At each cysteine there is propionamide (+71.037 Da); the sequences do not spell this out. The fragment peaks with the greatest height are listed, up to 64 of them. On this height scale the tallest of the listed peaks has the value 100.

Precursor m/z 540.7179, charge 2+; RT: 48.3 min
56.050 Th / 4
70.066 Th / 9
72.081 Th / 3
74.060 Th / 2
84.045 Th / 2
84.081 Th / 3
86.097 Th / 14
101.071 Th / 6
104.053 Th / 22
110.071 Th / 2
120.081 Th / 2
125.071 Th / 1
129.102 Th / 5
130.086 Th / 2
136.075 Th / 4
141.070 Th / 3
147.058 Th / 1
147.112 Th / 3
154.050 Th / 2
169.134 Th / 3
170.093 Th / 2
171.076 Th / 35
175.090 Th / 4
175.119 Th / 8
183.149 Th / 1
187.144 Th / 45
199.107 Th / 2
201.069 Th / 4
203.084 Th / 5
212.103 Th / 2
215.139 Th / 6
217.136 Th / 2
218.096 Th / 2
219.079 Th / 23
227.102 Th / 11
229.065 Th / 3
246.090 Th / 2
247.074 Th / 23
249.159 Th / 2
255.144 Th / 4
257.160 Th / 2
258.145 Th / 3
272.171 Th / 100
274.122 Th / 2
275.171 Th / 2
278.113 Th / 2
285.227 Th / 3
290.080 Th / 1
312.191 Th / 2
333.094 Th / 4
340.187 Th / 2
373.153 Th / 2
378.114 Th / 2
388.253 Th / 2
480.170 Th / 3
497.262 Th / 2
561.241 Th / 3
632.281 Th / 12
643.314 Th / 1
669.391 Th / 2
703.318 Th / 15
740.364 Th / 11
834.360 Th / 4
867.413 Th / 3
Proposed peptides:
#1 N(+0.98)MMAACDPR | 99%
Chemical formula: C41H69N13O15S3 | Theoretical neutral mass: 1079.4198 Da | Backbone bonds with an ion: 6 of 8 | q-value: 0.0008 | Observed mass: 1079.421 Da
Peak assignments:
56.050 Th / 4 ?
70.066 Th / 9 imm(P)
72.081 Th / 3 ?
74.060 Th / 2 ?
84.045 Th / 2 ?
84.081 Th / 3 ?
86.097 Th / 14 ?
101.071 Th / 6 ?
104.053 Th / 22 imm(M)
110.071 Th / 2 ?
120.081 Th / 2 ?
125.071 Th / 1 ?
129.102 Th / 5 ?
130.086 Th / 2 ?
136.075 Th / 4 ?
141.070 Th / 3 ?
147.058 Th / 1 ?
147.112 Th / 3 ?
154.050 Th / 2 ?
169.134 Th / 3 ?
170.093 Th / 2 ?
171.076 Th / 35 ?
175.090 Th / 4 int. MA-28
175.119 Th / 8 y1
183.149 Th / 1 ?
187.144 Th / 45 ?
199.107 Th / 2 ?
201.069 Th / 4 ?
203.084 Th / 5 int. MA
212.103 Th / 2 ?
215.139 Th / 6 ?
217.136 Th / 2 ?
218.096 Th / 2 int. AC-28
219.079 Th / 23 a2
227.102 Th / 11 ?
229.065 Th / 3 b2-18
246.090 Th / 2 int. AC
247.074 Th / 23 b2
249.159 Th / 2 ?
255.144 Th / 4 y2-17
257.160 Th / 2 ?
258.145 Th / 3 ?
272.171 Th / 100 y2
274.122 Th / 2 int. MAA
275.171 Th / 2 ?
278.113 Th / 2 ?
285.227 Th / 3 ?
290.080 Th / 1 int. CD
312.191 Th / 2 ?
333.094 Th / 4 ?
340.187 Th / 2 ?
373.153 Th / 2 ?
378.114 Th / 2 b3
388.253 Th / 2 ?
480.170 Th / 3 ?
497.262 Th / 2 ?
561.241 Th / 3 y4
632.281 Th / 12 y5
643.314 Th / 1 ?
669.391 Th / 2 ?
703.318 Th / 15 y6
740.364 Th / 11 ?
834.360 Th / 4 y7
867.413 Th / 3 ?

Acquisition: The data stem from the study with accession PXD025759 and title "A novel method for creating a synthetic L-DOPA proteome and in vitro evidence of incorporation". Biological source: Homo sapiens. The sample: strain: SH-SY5Y; material: cell lysate tryptic digest (pooled, untreated cells); treatment: none (unconverted control digest); dose: none. For digestion, trypsin was used. Note that the instrument was Q Exactive.